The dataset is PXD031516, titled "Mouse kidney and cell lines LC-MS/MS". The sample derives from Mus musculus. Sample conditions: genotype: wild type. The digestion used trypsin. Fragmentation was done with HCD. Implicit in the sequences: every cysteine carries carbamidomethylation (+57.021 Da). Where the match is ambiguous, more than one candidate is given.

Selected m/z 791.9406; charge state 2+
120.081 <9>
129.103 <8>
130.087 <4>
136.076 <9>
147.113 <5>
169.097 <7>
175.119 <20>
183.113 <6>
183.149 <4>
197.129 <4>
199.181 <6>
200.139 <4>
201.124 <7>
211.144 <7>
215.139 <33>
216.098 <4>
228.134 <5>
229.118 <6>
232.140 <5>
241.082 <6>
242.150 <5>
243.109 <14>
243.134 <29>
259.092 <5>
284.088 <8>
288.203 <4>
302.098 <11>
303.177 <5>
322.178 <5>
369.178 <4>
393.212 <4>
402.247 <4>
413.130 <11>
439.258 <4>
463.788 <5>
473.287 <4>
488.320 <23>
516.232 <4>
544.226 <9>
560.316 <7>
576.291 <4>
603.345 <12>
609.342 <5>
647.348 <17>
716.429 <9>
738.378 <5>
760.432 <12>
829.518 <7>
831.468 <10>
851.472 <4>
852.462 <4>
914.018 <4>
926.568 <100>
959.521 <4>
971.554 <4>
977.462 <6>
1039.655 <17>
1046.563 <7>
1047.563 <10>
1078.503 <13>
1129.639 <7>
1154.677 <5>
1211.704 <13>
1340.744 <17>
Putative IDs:
  IEEGDLPLIDSLIR	99%
Modified residues: none
Formula: C70H119N17O24
Calculated monoisotopic mass: 1581.8614 Da
Explained intensity: 60%
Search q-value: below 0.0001
Protein match: Protein SAAL1 (Saal1, Q9D2C2)
Residues: 345-358
Species: Mus musculus
Precursor neutral mass: 1581.867 Da
Labelled peaks: y1 (175.119) | SL-H2O internal (183.113) | LP-CO internal (183.149) | SL internal (201.124) | LP internal (211.144) | a2 (215.139) | DL internal (229.118) | EE-H2O internal (241.082) | b2 (243.134) | EE internal (259.092) | EGD-H2O internal (284.088) | y2 (288.203) | EGD internal (302.098) | DLPL internal (439.258) | y8^2 (463.788) | y4 (488.320) | a5 (516.232) | b5 (544.226) | y5 (603.345) | y6 (716.429) | y7 (829.518) | y8 (926.568) | y9 (1039.655) | y10 (1154.677) | y11 (1211.704) | y12 (1340.744)